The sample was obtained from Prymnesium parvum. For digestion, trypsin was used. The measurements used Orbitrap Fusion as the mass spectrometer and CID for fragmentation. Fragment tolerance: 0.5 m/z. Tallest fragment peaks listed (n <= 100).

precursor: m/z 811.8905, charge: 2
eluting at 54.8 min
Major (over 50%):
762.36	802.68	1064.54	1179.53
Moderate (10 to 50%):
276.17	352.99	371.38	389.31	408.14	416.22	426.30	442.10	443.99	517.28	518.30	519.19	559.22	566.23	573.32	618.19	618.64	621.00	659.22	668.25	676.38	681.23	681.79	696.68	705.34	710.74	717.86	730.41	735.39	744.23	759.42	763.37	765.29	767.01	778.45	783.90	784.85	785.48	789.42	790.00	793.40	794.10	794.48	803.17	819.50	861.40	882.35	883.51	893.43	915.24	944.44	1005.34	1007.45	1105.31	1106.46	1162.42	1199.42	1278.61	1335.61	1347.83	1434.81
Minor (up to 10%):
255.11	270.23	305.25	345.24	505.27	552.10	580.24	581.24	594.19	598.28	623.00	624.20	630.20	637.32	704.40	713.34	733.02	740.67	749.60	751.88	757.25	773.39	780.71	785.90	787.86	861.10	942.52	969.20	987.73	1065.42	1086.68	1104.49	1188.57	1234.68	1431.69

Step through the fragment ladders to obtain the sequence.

The precursor has m/z 811.8905 and charge 2+, which gives a neutral mass of 1621.766 Da.

The y series goes from the C-terminus, and its starting value is water plus a proton (19.018):
y2 276.17: +257.15 = a gap that may be A + W, or C(+57.02) + P, or E + K/Q, or R + T (this step gives no order)
y3 389.31: +113.14 = L/I
y4 517.28: +127.97 = K/Q
y5 618.19: +100.91 = T
y6 705.34: +87.15 = S
y7 762.36: +57.02 = G
y8 893.43: +131.07 = M
y9 1007.45: +114.02 = N
y10 1064.54: +57.09 = G
y11 1179.53: +114.99 = D
y12 1278.61: +99.08 = V
y13 1335.61: +57.00 = G
y14 1434.81: +99.20 = V
Step from the last y ion to MH+: 187.96 = a gap that may be G + M, or S + T (this step gives no order)

b series read N-terminus first; origin at a proton (1.007):
b(n) 345.24: +344.23 = a gap, left open
b(n) 559.22: +213.98 = a gap that may be D + V, or L/I + T (this step gives no order)
b(n) 730.41: +171.19 = a gap that may be G + N (this step gives no order)
b(n) 861.40: +130.99 = M
b(n) 1005.34: +143.94 = a gap that may be G + S (this step gives no order)
b(n) 1106.46: +101.12 = T

So far the sequence reads [187.96 Da]VGVDGNMGST(K/Q)L[257.15 Da], with masses in place of the unread parts. L = Leu or Ile.

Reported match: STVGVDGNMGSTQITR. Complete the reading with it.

187.96: ST, 188.080 by calculation
257.15: TR, 257.149 by calculation
Total: 1621.773 Da calculated, 1621.766 Da from the precursor.

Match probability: 0.99
Interpreted peaks:
* 276.17 = y2
* 389.31 = y3
* 517.28 = y4
* 618.19 = y5
* 705.34 = y6
* 762.36 = y7
* 893.43 = y8
* 1007.45 = y9
* 1064.54 = y10
* 1179.53 = y11
* 1278.61 = y12
* 1335.61 = y13
* 1434.81 = y14
* 717.86 = y14^2
* 345.24 = b4
* 559.22 = b6
* 730.41 = b8
* 861.40 = b9
* 1005.34 = b11
* 1106.46 = b12
* 426.30 = b5-H2O
* 598.28 = b7-H2O
* 416.22 = a5
* 802.68 = parent-H2O^2
* 518.30 = y4 isotope
* 763.37 = y7 isotope
* 1065.42 = y10 isotope